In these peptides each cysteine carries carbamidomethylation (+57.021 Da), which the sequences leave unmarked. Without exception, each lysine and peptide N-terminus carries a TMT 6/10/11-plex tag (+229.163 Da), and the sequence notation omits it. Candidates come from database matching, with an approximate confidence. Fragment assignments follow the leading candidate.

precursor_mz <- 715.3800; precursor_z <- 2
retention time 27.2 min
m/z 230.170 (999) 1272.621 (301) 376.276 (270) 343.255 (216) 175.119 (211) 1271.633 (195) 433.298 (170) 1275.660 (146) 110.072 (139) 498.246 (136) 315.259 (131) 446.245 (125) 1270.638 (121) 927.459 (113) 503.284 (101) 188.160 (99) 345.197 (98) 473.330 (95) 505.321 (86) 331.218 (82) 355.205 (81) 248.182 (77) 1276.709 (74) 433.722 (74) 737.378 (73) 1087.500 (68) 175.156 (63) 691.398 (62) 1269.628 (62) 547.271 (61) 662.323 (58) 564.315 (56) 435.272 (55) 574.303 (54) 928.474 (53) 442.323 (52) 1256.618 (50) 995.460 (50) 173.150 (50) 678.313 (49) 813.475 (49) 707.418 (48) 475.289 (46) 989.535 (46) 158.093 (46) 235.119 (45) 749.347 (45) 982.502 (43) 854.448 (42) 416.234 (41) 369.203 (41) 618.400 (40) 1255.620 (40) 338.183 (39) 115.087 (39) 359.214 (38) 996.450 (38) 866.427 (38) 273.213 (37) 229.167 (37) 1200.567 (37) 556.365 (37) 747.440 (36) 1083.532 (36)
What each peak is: 110.072 is imm(H) | 158.093 is y1-NH3 | 175.119 is y1 | 230.170 is whole tag | 315.259 is a1 | 343.255 is b1 | 369.203 is b4(2+) | 433.722 is b5(2+) | 435.272 is y3 | 475.289 is a2 | 498.246 is b6(2+) | 503.284 is b2 | 564.315 is y4 | 1087.500 is y8
Candidate peptides:
#1 LCPHEEFLR - high
Modifications: only the fixed ones
Mass error: +4.7 ppm
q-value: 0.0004
Source protein: Caspase-4 (CASP4, P49662)
Position in protein: 108-116
Organism: Homo sapiens
Precursor neutral mass: 1428.745 Da
Residues whose order the peaks leave open: P3-H4, F7-L8

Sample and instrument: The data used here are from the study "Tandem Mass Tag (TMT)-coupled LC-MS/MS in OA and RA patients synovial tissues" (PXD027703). Sample from Homo sapiens. Protease for the digest: trypsin. The instrument was Q Exactive, and the fragmentation method was HCD.